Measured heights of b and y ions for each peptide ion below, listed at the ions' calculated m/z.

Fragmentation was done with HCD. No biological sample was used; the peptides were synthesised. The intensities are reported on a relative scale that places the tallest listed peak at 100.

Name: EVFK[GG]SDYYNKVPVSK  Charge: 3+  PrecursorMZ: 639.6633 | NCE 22
147.113 3 y1
229.118 20 b2
234.145 7 y2
329.218 1 y6^2
376.187 3 b3
386.240 4 y7^2
430.266 21 y4
467.771 5 y8^2
529.334 9 y5
549.303 28 y9^2
606.817 9 y10^2
618.325 5 b4
650.333 77 y11^2
657.429 5 y6
744.362 2 b11^2
771.402 37 y12^2
820.384 3 b6
842.422 2 b13^2
844.936 100 y13^2
885.938 1 b14^2
894.470 2 y14^2
934.536 2 y8
1299.658 1 y11

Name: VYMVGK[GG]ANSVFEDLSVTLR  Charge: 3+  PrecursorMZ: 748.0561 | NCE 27
175.119 10 y1
263.139 100 b2
288.203 8 y2
389.251 26 y3
394.180 46 b3
488.319 21 y4
493.248 13 b4
532.763 5 b9^2
540.290 10 y9^2
575.351 67 y5
582.297 2 b10^2
655.832 4 b11^2
688.435 29 y6
720.353 4 b12^2
725.880 2 y13^2
777.867 3 b13^2
792.407 9 b6
803.462 54 y7
846.949 11 y14^2
863.444 6 b7
875.460 56 y15^2
924.994 39 y16^2
932.505 52 y8
977.487 3 b8
990.515 59 y17^2
1064.519 11 b9
1072.046 8 y18^2
1079.573 100 y9
1163.588 18 b10
1178.642 10 y10
1265.674 9 y11
1310.656 5 b11
1379.717 13 y12
1450.754 15 y13

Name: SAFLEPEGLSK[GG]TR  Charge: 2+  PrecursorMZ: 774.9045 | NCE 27
159.076 2 b2
276.167 1 y2
306.145 26 b3
419.229 10 b4
501.272 16 y8^2
518.305 1 y3
548.271 9 b5
565.794 1 y9^2
605.337 5 y4
695.870 2 y11^2
718.421 2 y5
775.442 13 y6
904.485 2 y7
1001.537 100 y8
1130.580 19 y9
1243.664 5 y10

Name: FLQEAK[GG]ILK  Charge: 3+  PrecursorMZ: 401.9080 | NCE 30
147.113 100 y1
260.197 57 y2
261.160 35 b2
373.281 43 y3
389.218 8 b3
615.419 14 y4
686.456 22 y5
815.499 25 y6
943.557 5 y7

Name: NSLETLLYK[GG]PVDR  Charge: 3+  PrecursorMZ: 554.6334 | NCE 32
175.119 9 y1
202.082 10 b2
243.637 9 y4^2
290.146 3 y2
315.166 6 b3
364.706 12 y5^2
389.214 4 y3
444.209 2 b4
446.238 13 y6^2
486.267 100 y4
502.780 9 y7^2
545.257 1 b5
559.322 3 y8^2
609.846 2 y9^2
658.341 2 b6
674.367 3 y10^2
728.405 23 y5
771.425 1 b7
774.425 2 y12^2
891.468 35 y6
1004.552 16 y7
1117.636 3 y8
1218.684 3 y9

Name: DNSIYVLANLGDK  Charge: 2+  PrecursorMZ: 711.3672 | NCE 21
147.113 2 y1
230.077 16 b2
262.140 4 y2
317.109 24 b3
319.161 8 y3
430.193 23 b4
432.245 4 y4
496.774 2 y9^2
546.288 15 y5
593.257 13 b5
596.832 2 y11^2
617.325 30 y6
692.325 10 b6
730.409 42 y7
805.409 5 b7
829.478 33 y8
876.446 4 b8
992.541 100 y9
1103.573 3 b10
1105.625 11 y10
1192.657 9 y11

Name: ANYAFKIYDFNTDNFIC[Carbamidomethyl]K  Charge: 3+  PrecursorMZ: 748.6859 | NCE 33
147.113 18 y1
186.087 78 b2
307.143 100 y2
349.151 40 b3
420.228 26 y3
449.210 2 y7^2
567.296 23 y4
681.339 32 y5
695.351 5 b6
796.366 33 y6
808.435 17 b7
839.401 6 y13^2
897.413 34 y7
912.935 4 y14^2
948.453 4 y15^2
971.499 5 b8
1011.456 23 y8
1029.985 2 y16^2
1086.526 17 b9
1158.525 9 y9
1233.594 3 b10
1273.552 9 y10
1347.637 2 b11
1436.615 16 y11
1549.699 6 y12

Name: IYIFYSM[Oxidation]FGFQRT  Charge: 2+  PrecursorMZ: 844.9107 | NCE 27
276.167 8 y2
277.155 100 b2
390.239 28 b3
404.225 9 y3
537.307 7 b4
551.294 8 y4
576.761 6 y9^2
608.315 18 y5
650.295 4 y10^2
700.370 3 b5
706.837 4 y11^2
755.383 21 y6
785.382 2 b12^2
788.369 3 y12^2
902.419 9 y7
989.451 42 y8
1152.514 37 y9
1299.583 44 y10
1412.667 16 y11
1413.655 15 b11

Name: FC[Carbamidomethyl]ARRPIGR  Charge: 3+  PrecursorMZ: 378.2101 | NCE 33
175.119 39 y1
221.642 11 y4^2
232.140 22 y2
299.693 14 y5^2
308.106 14 b2
345.224 14 y3
346.176 28 b5^2
413.262 8 y7^2
442.277 100 y4
479.756 3 b8^2
493.277 8 y8^2
535.245 3 b4

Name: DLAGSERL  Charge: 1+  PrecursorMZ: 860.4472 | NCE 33
229.118 10 b2
288.203 22 y2
300.155 6 b3
357.177 7 b4
417.246 3 y3
444.209 3 b5
504.278 2 y4
561.299 3 y5
573.251 2 b6
632.336 25 y6
729.353 17 b7
745.420 100 y7

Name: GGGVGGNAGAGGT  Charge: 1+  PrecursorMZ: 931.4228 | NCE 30
234.108 3 y3
271.140 6 b4
305.146 15 y4
328.162 9 b5
362.167 22 y5
385.183 30 b6
433.204 29 y6
499.226 16 b7
547.247 100 y7
570.263 48 b8
627.284 28 b9
698.322 57 b10
755.343 18 b11
760.358 9 y10
812.365 20 b12
817.380 9 y11
874.401 5 y12

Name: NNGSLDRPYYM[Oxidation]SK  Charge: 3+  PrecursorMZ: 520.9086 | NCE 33
147.113 29 y1
229.093 24 b2
234.145 26 y2
286.115 4 b3
381.180 13 y3
402.683 8 y6^2
480.734 38 y7^2
486.231 4 b5
509.241 6 b9^2
538.247 100 y8^2
544.244 10 y4
594.790 91 y9^2
638.306 35 y10^2
666.816 96 y11^2
707.307 12 y5
707.806 2 b12^2
723.838 22 y12^2
804.360 18 y6
960.461 2 y7
1075.488 2 y8